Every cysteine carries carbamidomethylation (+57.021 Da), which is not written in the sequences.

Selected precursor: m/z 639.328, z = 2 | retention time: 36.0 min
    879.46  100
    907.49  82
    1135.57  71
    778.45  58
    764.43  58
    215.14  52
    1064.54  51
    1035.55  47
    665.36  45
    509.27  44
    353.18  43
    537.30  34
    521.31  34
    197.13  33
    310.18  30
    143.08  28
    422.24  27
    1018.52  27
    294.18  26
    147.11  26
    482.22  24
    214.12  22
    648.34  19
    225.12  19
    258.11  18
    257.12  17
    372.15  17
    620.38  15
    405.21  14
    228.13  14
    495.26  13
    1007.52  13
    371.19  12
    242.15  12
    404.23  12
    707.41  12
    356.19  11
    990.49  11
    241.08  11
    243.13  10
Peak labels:
mz,ion
147.11,y1 +K
294.18,y2 +F
422.24,y3 +Q
521.31,y4 +V
620.38,y5 +V
707.41,y6 +S
764.43,y7 +G
879.46,y8 +D
1007.52,y9 +Q
1064.54,y10 +G
1135.57,y11 +A
143.08,b1 +[+43.0058]-V
214.12,b2 +A
404.23,y3-H2O
405.21,y3-NH3
990.49,y9-NH3
495.26,y9-H2O^2+
228.13,int(VQ)
257.12,int(AGQ)
372.15,int(AGQD)
Suggested sequence: [+43.0058]-VAGQDGSVVQFK [probable]
PTMs: carbamylation on the N-terminus; Share of listed intensity explained: 48%; Neutral mass: 1276.641 Da; Stretches of unproven order: none

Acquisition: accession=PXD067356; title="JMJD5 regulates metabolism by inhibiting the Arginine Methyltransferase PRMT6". Species listed for the study: Homo sapiens and Mus musculus. Conditions of this sample: genotype: JMJD5 wild type. The sample was digested using trypsin. The mass spectrometer used was Orbitrap Fusion Lumos, with HCD as the fragmentation method.